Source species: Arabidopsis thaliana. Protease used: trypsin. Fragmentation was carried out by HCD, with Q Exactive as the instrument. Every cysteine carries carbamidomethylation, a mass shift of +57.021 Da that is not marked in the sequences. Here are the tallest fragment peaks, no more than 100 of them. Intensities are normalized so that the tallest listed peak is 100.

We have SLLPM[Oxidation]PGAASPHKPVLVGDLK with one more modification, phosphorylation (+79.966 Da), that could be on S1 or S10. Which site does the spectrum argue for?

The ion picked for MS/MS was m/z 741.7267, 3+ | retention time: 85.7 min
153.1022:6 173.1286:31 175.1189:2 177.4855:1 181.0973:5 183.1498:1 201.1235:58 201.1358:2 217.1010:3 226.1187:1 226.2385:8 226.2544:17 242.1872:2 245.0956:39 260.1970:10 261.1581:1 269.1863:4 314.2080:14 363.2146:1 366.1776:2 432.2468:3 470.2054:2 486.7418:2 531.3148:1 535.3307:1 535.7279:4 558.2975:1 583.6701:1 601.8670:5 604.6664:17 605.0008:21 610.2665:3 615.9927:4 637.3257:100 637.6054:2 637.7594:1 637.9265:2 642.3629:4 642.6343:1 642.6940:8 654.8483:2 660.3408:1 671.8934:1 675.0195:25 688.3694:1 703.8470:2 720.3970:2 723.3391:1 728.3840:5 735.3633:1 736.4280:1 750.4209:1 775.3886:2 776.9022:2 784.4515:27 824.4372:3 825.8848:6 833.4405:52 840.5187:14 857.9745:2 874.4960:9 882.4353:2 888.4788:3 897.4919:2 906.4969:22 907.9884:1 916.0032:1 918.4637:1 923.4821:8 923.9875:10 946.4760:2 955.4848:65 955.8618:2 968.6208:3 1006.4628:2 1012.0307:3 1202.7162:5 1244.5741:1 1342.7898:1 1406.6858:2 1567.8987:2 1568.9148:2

The modified site is S10, giving SLLPM[Oxidation]PGAAS[Phospho]PHKPVLVGDLK. Judged by b2 at 201.1235, y16++ at 833.4405 and y18++ at 955.4848, the fit is to S10 and not to S1.

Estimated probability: 0.99
Peak labels: {"173.1286": "a2", "201.1235": "b2", "217.1010": "int PM[Oxidation]-CO", "226.1187": "int PGA", "242.1872": "y2-H2O", "245.0956": "int PM[Oxidation]", "260.1970": "y2", "314.2080": "b3", "363.2146": "int PHK", "432.2468": "y4", "470.2054": "int PM[Oxidation]PGA", "531.3148": "y5", "558.2975": "b5", "601.8670": "y11++", "637.3257": "y18+++", "671.8934": "y13-H3PO4++", "675.0195": "y19+++", "720.3970": "precursor-CH4SO+++", "784.4515": "y16-H3PO4++", "824.4372": "y16-H2O++", "833.4405": "y16++", "840.5187": "y8", "857.9745": "y17-H3PO4++", "906.4969": "y18-H3PO4++", "923.4821": "y18-CH4SO++", "923.9875": "y18-CH4SO++ isotope", "946.4760": "y18-H2O++", "955.4848": "y18++", "968.6208": "y9", "1012.0307": "y19++", "1202.7162": "y11", "1342.7898": "y13-H3PO4", "1567.8987": "y16-H3PO4", "1568.9148": "y16-H3PO4 isotope"}